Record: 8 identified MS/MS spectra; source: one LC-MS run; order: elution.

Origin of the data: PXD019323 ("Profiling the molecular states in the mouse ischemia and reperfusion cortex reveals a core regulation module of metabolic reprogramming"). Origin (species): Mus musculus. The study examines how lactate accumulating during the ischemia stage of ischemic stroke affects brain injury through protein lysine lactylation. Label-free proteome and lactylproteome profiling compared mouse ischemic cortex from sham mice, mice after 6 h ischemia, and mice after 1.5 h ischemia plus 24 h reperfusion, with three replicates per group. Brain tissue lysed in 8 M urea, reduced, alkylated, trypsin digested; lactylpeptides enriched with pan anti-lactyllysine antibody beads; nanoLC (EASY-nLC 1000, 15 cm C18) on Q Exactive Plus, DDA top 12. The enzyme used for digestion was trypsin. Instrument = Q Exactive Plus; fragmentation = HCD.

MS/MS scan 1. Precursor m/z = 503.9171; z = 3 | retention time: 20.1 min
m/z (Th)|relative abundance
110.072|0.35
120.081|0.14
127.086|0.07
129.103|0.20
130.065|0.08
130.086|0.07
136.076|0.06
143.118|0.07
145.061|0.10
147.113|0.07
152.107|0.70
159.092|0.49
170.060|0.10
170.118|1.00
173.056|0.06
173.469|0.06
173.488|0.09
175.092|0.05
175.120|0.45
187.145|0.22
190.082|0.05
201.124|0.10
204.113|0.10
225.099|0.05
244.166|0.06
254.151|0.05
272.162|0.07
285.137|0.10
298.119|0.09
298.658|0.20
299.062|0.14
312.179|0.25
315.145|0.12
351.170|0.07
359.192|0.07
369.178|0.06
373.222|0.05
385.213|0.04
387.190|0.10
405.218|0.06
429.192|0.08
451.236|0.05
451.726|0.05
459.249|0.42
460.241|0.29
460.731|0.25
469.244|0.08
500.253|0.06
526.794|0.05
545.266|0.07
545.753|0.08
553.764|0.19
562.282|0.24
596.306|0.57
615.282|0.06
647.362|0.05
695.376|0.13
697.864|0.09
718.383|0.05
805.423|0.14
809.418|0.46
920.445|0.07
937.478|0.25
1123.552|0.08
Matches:
1. DGK(hib)WQNVHFHR (confidence 90%)
Matched intensity: 56% | Protein match: Calcium/calmodulin-dependent protein kinase type II subunit delta (Camk2d, Q6PHZ2) | Organism: Mus musculus | Precursor neutral mass: 1508.729 Da | Order not shown by the fragments: none
Ions assigned:
m/z 110.072: imm. H
m/z 120.081: imm. F
m/z 145.061: a(2)
m/z 159.092: imm. W
m/z 173.056: b(2)
m/z 175.120: y(1)
m/z 244.166: internal-GK(hib)-CO
m/z 272.162: internal-GK(hib)
m/z 285.137: internal-HF
m/z 298.658: y(4)^2+
m/z 312.179: y(2)
m/z 315.145: internal-WQ
m/z 351.170: b(5)^2+
m/z 359.192: a(3)
m/z 369.178: b(3)-H2O
m/z 387.190: b(3)
m/z 405.218: y(6)^2+
m/z 429.192: internal-WQN
m/z 459.249: y(3)
m/z 460.731: y(7)-NH3^2+
m/z 469.244: y(7)^2+
m/z 553.764: y(8)-NH3^2+
m/z 562.282: y(8)^2+
m/z 596.306: y(4)
m/z 695.376: y(5)
m/z 697.864: y(10)^2+
m/z 809.418: y(6)
m/z 920.445: y(7)-NH3
m/z 937.478: y(7)
m/z 1123.552: y(8)

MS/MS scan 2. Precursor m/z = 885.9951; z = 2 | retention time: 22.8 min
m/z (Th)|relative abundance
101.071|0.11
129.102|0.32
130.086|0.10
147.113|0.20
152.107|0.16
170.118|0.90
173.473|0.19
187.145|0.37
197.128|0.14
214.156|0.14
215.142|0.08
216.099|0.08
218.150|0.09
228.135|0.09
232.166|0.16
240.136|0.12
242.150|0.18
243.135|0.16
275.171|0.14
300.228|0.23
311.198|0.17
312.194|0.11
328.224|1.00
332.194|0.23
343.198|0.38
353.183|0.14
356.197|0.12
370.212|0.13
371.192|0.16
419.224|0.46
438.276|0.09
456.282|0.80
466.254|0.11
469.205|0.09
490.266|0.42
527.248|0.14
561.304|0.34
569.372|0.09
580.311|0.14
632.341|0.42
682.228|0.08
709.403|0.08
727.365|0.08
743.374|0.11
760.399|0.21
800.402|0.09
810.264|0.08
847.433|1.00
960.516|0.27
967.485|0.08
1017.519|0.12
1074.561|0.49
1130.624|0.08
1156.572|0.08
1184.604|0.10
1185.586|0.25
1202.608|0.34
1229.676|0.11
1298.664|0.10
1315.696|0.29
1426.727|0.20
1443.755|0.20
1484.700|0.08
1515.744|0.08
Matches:
1. IK(hib)QLQNISQAAASGGAK (confidence 90%)
Matched intensity: 70% | Protein match: Cytoplasmic dynein 1 heavy chain 1 (Dync1h1, Q9JHU4) | Organism: Mus musculus | Precursor neutral mass: 1769.976 Da | Order not shown by the fragments: I1-K2
Ions assigned:
m/z 101.071: imm. Q
m/z 129.102: y(1)-H2O
m/z 130.086: y(1)-NH3
m/z 147.113: y(1)
m/z 214.156: internal-QL-CO
m/z 216.099: internal-SQ
m/z 218.150: y(2)
m/z 228.135: internal-NI
m/z 242.150: internal-QL
m/z 275.171: y(3)
m/z 300.228: a(2)
m/z 311.198: b(2)-NH3
m/z 328.224: b(2)
m/z 332.194: y(4)
m/z 343.198: internal-K(hib)Q
m/z 356.197: internal-LQN
m/z 370.212: internal-QLQ
m/z 419.224: y(5)
m/z 438.276: b(3)-H2O
m/z 456.282: b(3)
m/z 490.266: y(6)
m/z 561.304: y(7)
m/z 569.372: b(4)
m/z 632.341: y(8)
m/z 743.374: y(9)-NH3
m/z 760.399: y(9)
m/z 847.433: y(10)
m/z 960.516: y(11)
m/z 1074.561: y(12)
m/z 1184.604: y(13)-H2O
m/z 1185.586: y(13)-NH3
m/z 1202.608: y(13)
m/z 1298.664: y(14)-NH3
m/z 1315.696: y(14)
m/z 1426.727: y(15)-NH3
m/z 1443.755: y(15)

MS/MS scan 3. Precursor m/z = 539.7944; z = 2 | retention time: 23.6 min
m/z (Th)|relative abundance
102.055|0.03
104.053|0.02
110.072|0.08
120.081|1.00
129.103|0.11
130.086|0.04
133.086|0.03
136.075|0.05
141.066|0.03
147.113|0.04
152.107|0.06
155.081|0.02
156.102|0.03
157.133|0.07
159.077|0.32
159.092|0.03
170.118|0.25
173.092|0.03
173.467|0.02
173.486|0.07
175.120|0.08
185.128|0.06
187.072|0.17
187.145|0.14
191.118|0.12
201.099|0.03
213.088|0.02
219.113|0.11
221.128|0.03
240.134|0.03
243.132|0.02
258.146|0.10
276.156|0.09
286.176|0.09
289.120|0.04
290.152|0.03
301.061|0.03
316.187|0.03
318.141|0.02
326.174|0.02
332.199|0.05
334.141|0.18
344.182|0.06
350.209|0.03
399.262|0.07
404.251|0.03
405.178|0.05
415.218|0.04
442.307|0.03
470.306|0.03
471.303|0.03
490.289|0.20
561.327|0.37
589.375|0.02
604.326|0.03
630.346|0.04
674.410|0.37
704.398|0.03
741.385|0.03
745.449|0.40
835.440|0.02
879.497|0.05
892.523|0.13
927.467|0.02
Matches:
1. DAFALAK(hib)EK (confidence 90%)
Matched intensity: 73% | Protein match: 26S proteasome regulatory subunit 6A (Psmc3, O88685) | Organism: Mus musculus | Precursor neutral mass: 1077.574 Da | Order not shown by the fragments: D1-A2
Ions assigned:
m/z 102.055: imm. E
m/z 120.081: imm. F
m/z 129.103: y(1)-H2O
m/z 130.086: y(1)-NH3
m/z 147.113: y(1)
m/z 157.133: internal-AL-CO
m/z 159.077: a(2)
m/z 185.128: internal-AL
m/z 187.072: b(2)
m/z 191.118: internal-AF-CO
m/z 219.113: internal-AF
m/z 258.146: y(2)-H2O
m/z 276.156: y(2)
m/z 286.176: internal-AK(hib)
m/z 290.152: internal-AFA
m/z 316.187: internal-K(hib)E-CO
m/z 326.174: internal-K(hib)E-H2O
m/z 332.199: internal-FAL
m/z 334.141: b(3)
m/z 344.182: internal-K(hib)E
m/z 399.262: internal-LAK(hib)
m/z 405.178: b(4)
m/z 415.218: internal-AK(hib)E
m/z 490.289: y(3)
m/z 561.327: y(4)
m/z 674.410: y(5)
m/z 745.449: y(6)
m/z 892.523: y(7)

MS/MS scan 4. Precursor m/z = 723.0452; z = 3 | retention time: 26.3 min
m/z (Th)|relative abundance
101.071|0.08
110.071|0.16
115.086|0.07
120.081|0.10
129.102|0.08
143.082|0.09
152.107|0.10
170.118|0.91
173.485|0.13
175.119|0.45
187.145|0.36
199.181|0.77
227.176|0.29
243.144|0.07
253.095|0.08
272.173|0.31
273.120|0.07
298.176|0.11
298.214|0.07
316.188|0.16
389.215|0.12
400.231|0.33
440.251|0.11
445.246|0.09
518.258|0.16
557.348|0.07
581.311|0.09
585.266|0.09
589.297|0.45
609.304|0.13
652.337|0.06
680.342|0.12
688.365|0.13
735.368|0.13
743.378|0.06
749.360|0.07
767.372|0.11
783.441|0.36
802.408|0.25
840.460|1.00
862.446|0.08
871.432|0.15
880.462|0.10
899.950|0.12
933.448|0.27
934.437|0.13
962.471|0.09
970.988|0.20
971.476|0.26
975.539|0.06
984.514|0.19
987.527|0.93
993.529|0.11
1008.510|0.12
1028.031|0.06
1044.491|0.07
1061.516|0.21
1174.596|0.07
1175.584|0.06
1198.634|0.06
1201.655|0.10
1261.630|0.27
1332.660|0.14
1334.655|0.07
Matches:
1. IIAAK(hib)DHASIQMNVAEVDR (confidence 90%)
Matched intensity: 39% | Precursor neutral mass: 2166.114 Da | Order not shown by the fragments: K5-D6, V17-D18
Ions assigned:
m/z 101.071: imm. Q
m/z 110.071: imm. H
m/z 175.119: y(1)
m/z 199.181: a(2)
m/z 227.176: b(2)
m/z 273.120: y(2)-NH3
m/z 298.214: b(3)
m/z 389.215: y(3)
m/z 445.246: b(8)-NH3^2+
m/z 518.258: y(4)
m/z 589.297: y(5)
m/z 688.365: y(6)
m/z 735.368: y(13)^2+
m/z 802.408: y(7)
m/z 899.950: y(15)^2+
m/z 933.448: y(8)
m/z 962.471: y(17)-NH3^2+
m/z 970.988: y(17)^2+
m/z 975.539: b(9)-H2O
m/z 993.529: b(9)
m/z 1044.491: y(9)-NH3
m/z 1061.516: y(9)
m/z 1174.596: y(10)
m/z 1261.630: y(11)
m/z 1332.660: y(12)

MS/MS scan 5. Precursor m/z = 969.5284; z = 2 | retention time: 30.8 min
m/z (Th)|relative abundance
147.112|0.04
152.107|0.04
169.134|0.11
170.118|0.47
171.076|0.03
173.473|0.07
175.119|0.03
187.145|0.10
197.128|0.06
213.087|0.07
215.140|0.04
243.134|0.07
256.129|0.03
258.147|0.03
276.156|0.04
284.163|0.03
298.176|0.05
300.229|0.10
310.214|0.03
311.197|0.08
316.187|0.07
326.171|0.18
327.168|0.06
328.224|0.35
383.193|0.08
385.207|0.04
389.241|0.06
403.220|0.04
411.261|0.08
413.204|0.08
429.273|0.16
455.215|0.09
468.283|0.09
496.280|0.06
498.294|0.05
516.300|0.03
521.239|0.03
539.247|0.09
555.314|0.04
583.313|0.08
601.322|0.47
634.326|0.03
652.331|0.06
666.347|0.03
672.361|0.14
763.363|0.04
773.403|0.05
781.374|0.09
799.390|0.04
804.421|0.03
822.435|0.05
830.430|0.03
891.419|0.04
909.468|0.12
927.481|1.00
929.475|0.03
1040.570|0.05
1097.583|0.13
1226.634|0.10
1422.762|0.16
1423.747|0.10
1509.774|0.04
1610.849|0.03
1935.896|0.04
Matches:
1. LK(hib)TSPVEGLPGTAPDLEK (confidence 90%)
Matched intensity: 76% | Protein match: Plasma membrane calcium-transporting ATPase 2 (Atp2b2, Q9R0K7) | Organism: Mus musculus | Precursor neutral mass: 1937.042 Da | Order not shown by the fragments: L1-K2, P5-V6, P14-D15
Ions assigned:
m/z 147.112: y(1)
m/z 169.134: internal-PV-CO
m/z 197.128: internal-PV
m/z 213.087: internal-PD
m/z 215.140: internal-LE-CO
m/z 243.134: internal-LE
m/z 256.129: internal-PGT
m/z 258.147: y(2)-H2O
m/z 276.156: y(2)
m/z 284.163: internal-SPV
m/z 298.176: internal-K(hib)T-H2O
m/z 300.229: a(2)
m/z 310.214: b(2)-H2O
m/z 311.197: b(2)-NH3
m/z 316.187: internal-K(hib)T
m/z 326.171: internal-PVE
m/z 327.168: internal-PGTA
m/z 328.224: b(2)
m/z 383.193: internal-PVEG
m/z 385.207: internal-TSPV
m/z 389.241: y(3)
m/z 403.220: internal-K(hib)TS
m/z 411.261: b(3)-H2O
m/z 413.204: internal-SPVE
m/z 429.273: b(3)
m/z 455.215: internal-PDLE
m/z 496.280: internal-PVEGL
m/z 498.294: b(4)-H2O
m/z 516.300: b(4)
m/z 539.247: internal-PGTAPD
m/z 583.313: y(5)-H2O
m/z 601.322: y(5)
m/z 672.361: y(6)
m/z 773.403: y(7)
m/z 830.430: y(8)
m/z 909.468: y(9)-H2O
m/z 927.481: y(9)
m/z 1040.570: y(10)
m/z 1097.583: y(11)
m/z 1226.634: y(12)
m/z 1422.762: y(14)
m/z 1509.774: y(15)
m/z 1610.849: y(16)

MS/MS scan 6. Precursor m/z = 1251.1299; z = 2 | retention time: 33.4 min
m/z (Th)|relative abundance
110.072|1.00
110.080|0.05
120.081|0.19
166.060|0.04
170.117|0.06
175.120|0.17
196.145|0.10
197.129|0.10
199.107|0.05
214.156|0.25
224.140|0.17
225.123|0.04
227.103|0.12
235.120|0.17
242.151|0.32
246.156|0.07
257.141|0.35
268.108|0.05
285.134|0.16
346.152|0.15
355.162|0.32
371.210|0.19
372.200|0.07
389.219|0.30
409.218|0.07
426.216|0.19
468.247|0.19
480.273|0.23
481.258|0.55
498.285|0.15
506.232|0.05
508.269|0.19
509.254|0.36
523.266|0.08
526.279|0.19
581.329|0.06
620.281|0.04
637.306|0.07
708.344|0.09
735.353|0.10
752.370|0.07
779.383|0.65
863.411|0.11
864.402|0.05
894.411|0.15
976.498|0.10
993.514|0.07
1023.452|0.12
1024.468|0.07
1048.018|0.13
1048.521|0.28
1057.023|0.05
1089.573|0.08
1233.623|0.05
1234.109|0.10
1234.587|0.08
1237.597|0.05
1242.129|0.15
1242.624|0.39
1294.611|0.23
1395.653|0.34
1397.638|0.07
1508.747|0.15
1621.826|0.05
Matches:
1. QLFHPEQLITGK(hib)EDAANNYAR (confidence 90%)
Matched intensity: 81% | Precursor neutral mass: 2500.245 Da | Order not shown by the fragments: Q1-L2, P5-E6
Ions assigned:
m/z 110.072: imm. H
m/z 120.081: imm. F
m/z 175.120: y(1)
m/z 199.107: internal-PE-CO
m/z 214.156: a(2)
m/z 224.140: b(2)-H2O
m/z 225.123: b(2)-NH3
m/z 227.103: internal-PE
m/z 235.120: internal-HP
m/z 242.151: b(2)
m/z 246.156: y(2)
m/z 257.141: internal-FH-CO
m/z 285.134: internal-FH
m/z 355.162: internal-PEQ
m/z 371.210: b(3)-H2O
m/z 389.219: b(3)
m/z 409.218: y(3)
m/z 468.247: internal-PEQL
m/z 498.285: a(4)
m/z 506.232: y(4)-NH3
m/z 508.269: b(4)-H2O
m/z 509.254: b(4)-NH3
m/z 523.266: y(4)
m/z 526.279: b(4)
m/z 581.329: internal-PEQLI
m/z 620.281: y(5)-NH3
m/z 637.306: y(5)
m/z 708.344: y(6)
m/z 735.353: b(6)-NH3
m/z 752.370: b(6)
m/z 779.383: y(7)
m/z 863.411: b(7)-NH3
m/z 894.411: y(8)
m/z 976.498: b(8)-NH3
m/z 993.514: b(8)
m/z 1023.452: y(9)
m/z 1048.018: y(18)-H2O^2+
m/z 1048.521: y(18)-NH3^2+
m/z 1057.023: y(18)^2+
m/z 1089.573: b(9)-NH3
m/z 1237.597: y(10)
m/z 1242.129: prec-H2O^2+
m/z 1242.624: prec-NH3^2+
m/z 1294.611: y(11)
m/z 1395.653: y(12)
m/z 1508.747: y(13)
m/z 1621.826: y(14)

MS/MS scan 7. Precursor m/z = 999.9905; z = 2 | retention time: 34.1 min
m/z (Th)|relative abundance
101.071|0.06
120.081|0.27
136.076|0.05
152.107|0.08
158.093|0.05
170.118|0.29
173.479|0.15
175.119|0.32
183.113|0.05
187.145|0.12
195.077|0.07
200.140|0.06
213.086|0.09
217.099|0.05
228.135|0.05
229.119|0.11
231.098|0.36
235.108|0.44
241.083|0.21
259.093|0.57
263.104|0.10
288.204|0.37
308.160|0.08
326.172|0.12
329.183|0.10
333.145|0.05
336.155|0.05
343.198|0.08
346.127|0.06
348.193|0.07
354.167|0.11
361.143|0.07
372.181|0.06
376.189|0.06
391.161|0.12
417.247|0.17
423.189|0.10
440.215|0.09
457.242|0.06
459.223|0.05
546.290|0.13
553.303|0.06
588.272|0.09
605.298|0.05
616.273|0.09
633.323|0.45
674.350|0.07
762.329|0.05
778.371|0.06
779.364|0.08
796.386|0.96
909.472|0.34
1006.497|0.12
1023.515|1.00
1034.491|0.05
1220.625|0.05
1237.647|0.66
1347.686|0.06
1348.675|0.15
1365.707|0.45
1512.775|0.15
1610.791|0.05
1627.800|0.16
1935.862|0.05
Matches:
1. EELDFQK(hib)NIYSEELR (confidence 90%)
Matched intensity: 82% | Protein match: Prelamin-A/C (Lmna, P48678) | Organism: Mus musculus | Precursor neutral mass: 1997.966 Da | Order not shown by the fragments: none
Ions assigned:
m/z 101.071: imm. Q
m/z 120.081: imm. F
m/z 136.076: imm. Y
m/z 158.093: y(1)-NH3
m/z 175.119: y(1)
m/z 200.140: internal-NI-CO
m/z 228.135: internal-NI
m/z 229.119: internal-LD
m/z 231.098: a(2)
m/z 235.108: internal-DF-CO
m/z 241.083: b(2)-H2O
m/z 259.093: b(2)
m/z 263.104: internal-DF
m/z 288.204: y(2)
m/z 329.183: internal-K(hib)N
m/z 343.198: internal-QK(hib)
m/z 346.127: internal-SEE
m/z 354.167: b(3)-H2O
m/z 372.181: b(3)
m/z 376.189: internal-LDF
m/z 391.161: internal-DFQ
m/z 417.247: y(3)
m/z 457.242: internal-QK(hib)N
m/z 546.290: y(4)
m/z 605.298: internal-DFQK(hib)
m/z 633.323: y(5)
m/z 674.350: y(10)-H2O^2+
m/z 762.329: b(6)
m/z 778.371: y(6)-H2O
m/z 779.364: y(6)-NH3
m/z 796.386: y(6)
m/z 909.472: y(7)
m/z 1006.497: y(8)-NH3
m/z 1023.515: y(8)
m/z 1220.625: y(9)-NH3
m/z 1237.647: y(9)
m/z 1347.686: y(10)-H2O
m/z 1348.675: y(10)-NH3
m/z 1365.707: y(10)
m/z 1512.775: y(11)
m/z 1627.800: y(12)

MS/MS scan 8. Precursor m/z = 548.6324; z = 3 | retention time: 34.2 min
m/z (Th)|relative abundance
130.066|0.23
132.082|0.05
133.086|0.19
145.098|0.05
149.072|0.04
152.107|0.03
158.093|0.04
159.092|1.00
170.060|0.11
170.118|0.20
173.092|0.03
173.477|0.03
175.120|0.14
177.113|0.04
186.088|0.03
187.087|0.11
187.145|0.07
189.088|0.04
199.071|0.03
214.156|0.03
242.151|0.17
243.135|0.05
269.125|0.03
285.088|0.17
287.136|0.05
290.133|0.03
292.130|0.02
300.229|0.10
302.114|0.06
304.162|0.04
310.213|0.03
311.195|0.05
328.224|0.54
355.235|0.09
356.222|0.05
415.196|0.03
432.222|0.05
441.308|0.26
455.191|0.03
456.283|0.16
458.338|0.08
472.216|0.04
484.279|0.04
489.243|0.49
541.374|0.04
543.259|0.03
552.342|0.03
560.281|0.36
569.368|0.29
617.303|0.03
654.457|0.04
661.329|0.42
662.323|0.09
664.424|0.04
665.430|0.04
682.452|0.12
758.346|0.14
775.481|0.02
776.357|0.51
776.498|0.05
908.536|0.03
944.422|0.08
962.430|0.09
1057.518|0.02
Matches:
1. IK(hib)LQIWDTAGQER (confidence 90%)
Matched intensity: 75% | Precursor neutral mass: 1642.875 Da | Order not shown by the fragments: I1-K2
Ions assigned:
m/z 145.098: internal-TA-CO
m/z 158.093: y(1)-NH3
m/z 159.092: imm. W
m/z 173.092: internal-TA
m/z 175.120: y(1)
m/z 186.088: internal-GQ
m/z 214.156: internal-LQ-CO
m/z 242.151: internal-LQ
m/z 287.136: y(2)-NH3
m/z 300.229: a(2)
m/z 302.114: internal-WD
m/z 304.162: y(2)
m/z 310.213: b(2)-H2O
m/z 311.195: b(2)-NH3
m/z 328.224: b(2)
m/z 355.235: internal-LQI
m/z 415.196: y(3)-NH3
m/z 432.222: y(3)
m/z 441.308: b(3)
m/z 456.283: internal-K(hib)LQ
m/z 472.216: y(4)-NH3
m/z 489.243: y(4)
m/z 541.374: a(4)
m/z 543.259: y(5)-NH3
m/z 552.342: b(4)-NH3
m/z 560.281: y(5)
m/z 569.368: b(4)
m/z 654.457: a(5)
m/z 661.329: y(6)
m/z 665.430: b(5)-NH3
m/z 682.452: b(5)
m/z 758.346: y(7)-H2O
m/z 776.357: y(7)
m/z 944.422: y(8)-H2O
m/z 962.430: y(8)
m/z 1057.518: y(9)-H2O